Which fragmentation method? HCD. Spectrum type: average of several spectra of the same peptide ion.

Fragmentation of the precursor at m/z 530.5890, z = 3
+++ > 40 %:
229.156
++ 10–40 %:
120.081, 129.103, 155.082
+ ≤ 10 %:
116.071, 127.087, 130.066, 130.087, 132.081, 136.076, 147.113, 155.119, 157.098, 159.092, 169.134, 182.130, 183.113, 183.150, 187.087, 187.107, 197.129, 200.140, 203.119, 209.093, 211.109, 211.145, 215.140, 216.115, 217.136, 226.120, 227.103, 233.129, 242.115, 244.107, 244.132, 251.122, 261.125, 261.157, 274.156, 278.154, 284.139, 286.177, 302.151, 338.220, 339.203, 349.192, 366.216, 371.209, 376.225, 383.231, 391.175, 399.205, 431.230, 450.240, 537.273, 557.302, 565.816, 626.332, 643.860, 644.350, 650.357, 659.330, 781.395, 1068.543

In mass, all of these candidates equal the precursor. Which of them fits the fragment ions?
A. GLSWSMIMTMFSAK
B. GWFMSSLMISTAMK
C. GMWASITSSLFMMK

The answer is GWFMSSLMISTAMK, option B. b and y ions matched: 1 for A, 10 for B and 2 for C.

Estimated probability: 99%
Identified fragments:
| m/z | ion |
|---|---|
| 120.081 | F immonium |
| 129.103 | y1-H2O+ |
| 537.273 | y5+ |
| 650.357 | y6+ |
| 216.115 | a2+ |
| 244.107 | b2+ |
| 147.113 | y1+ |
| 261.125 | y2-NH3+ |
| 781.395 | y7+ |
| 278.154 | y2+ |
| 159.092 | W immonium |
| 130.087 | y1-NH3+ |
| 450.240 | y4+ |
| 349.192 | y3+ |
| 391.175 | b3+ |
| 1068.543 | y10+ |